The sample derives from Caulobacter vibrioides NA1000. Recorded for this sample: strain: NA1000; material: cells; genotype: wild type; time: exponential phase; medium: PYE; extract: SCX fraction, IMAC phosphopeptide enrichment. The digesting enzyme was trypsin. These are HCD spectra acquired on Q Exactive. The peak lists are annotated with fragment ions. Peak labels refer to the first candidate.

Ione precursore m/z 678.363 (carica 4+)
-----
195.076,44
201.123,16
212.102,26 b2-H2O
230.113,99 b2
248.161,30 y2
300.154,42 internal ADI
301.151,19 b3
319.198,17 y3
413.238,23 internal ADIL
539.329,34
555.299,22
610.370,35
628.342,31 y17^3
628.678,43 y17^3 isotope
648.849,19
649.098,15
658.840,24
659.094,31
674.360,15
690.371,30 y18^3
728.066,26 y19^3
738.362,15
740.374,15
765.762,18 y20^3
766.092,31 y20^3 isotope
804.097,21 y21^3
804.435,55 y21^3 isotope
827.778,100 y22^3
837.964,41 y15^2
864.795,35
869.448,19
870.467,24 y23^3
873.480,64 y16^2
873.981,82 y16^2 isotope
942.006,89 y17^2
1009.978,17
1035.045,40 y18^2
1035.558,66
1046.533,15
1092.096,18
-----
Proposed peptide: TQADILWHASNLYRLPAQEALATK, probability 90%
PTMs: none
Molecular formula: C122H192N34O36
Share of listed intensity explained: 68%
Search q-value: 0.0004
Protein match: Acetylornithine aminotransferase 1 (argD1, Q9AAL3)
Residues: 56-79
Species: Caulobacter vibrioides
Precursor neutral mass: 2709.423 Da
Residues whose order the peaks leave open: S10-L21, T23-K24